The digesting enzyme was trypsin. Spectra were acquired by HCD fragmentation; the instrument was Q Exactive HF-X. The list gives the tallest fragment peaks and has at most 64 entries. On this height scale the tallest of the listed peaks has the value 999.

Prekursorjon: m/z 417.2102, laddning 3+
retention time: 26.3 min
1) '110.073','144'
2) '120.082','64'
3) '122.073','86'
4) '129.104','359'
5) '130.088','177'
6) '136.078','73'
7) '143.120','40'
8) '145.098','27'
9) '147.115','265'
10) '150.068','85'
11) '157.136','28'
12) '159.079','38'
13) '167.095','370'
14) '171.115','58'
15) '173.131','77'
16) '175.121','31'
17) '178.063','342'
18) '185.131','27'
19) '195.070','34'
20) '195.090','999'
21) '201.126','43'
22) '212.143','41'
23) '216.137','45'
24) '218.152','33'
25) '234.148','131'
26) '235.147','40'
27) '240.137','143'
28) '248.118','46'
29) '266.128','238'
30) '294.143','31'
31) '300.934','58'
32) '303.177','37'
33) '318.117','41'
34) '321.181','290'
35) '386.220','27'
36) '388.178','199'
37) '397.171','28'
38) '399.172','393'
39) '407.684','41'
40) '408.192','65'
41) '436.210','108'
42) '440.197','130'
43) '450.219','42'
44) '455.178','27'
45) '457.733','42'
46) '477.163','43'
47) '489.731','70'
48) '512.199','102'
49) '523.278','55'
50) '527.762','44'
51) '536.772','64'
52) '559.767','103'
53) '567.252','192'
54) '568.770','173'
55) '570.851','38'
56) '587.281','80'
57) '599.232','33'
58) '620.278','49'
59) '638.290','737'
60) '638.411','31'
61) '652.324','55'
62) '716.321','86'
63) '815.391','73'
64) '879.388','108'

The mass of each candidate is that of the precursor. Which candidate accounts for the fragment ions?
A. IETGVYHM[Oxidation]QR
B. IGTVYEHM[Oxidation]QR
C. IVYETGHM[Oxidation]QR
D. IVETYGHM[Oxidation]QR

B

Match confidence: near certain, 99%
Interpreted peaks: 175.121 y1, 303.177 y2, 450.219 y3, 587.281 y4, 294.143 y4^2, 716.321 y5, 879.388 y6, 440.197 y6^2, 489.731 y7^2, 568.770 y9^2, 171.115 b2, 386.220 y3-64, 523.278 y4-64, 652.324 y5-64, 815.391 y6-64, 457.733 y7-64^2, 536.772 y9-64^2, 559.767 y9-18^2, 143.120 a2, 110.073 imm. H, 136.078 imm. Y